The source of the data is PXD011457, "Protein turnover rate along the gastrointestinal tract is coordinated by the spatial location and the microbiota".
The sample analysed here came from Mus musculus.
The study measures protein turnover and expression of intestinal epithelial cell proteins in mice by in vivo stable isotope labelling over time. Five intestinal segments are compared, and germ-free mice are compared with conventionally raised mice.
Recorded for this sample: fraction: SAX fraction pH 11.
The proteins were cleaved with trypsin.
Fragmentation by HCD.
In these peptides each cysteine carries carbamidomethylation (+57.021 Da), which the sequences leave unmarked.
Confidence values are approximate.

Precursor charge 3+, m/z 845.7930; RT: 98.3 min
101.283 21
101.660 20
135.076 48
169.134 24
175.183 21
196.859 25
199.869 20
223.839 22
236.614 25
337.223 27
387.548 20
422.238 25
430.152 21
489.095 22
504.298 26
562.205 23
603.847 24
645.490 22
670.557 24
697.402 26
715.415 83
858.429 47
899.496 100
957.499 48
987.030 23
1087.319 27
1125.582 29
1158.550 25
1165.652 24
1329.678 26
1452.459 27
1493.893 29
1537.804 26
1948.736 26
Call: VSVTAREDVPAFGPPLPSPPVFQK
P(correct): 0.90
Other candidates: none in contention
Molecular formula: C118H183N29O33
Calculated mass: 2534.3533 Da
Precursor mass error: +1.5 ppm
Intensity explained: 37%
Backbone bonds with an ion: 7 of 23
Protein's organism: Mus musculus
Order taken from the database: V1-D8, P10-A11, F12-G13, P14-L16, P17-S18, P19-V21, F22-K24
Labelled peaks:
101.283 21 n/a
101.660 20 n/a
135.076 48 n/a
169.134 24 n/a
175.183 21 n/a
196.859 25 n/a
199.869 20 n/a
223.839 22 n/a
236.614 25 n/a
337.223 27 n/a
387.548 20 n/a
422.238 25 y3
430.152 21 n/a
489.095 22 n/a
504.298 26 n/a
562.205 23 n/a
603.847 24 y11^2+
645.490 22 n/a
670.557 24 n/a
697.402 26 n/a
715.415 83 y6
858.429 47 b8
899.496 100 y8
957.499 48 b9
987.030 23 n/a
1087.319 27 n/a
1125.582 29 b11
1158.550 25 n/a
1165.652 24 n/a
1329.678 26 b13
1452.459 27 n/a
1493.893 29 n/a
1537.804 26 n/a
1948.736 26 n/a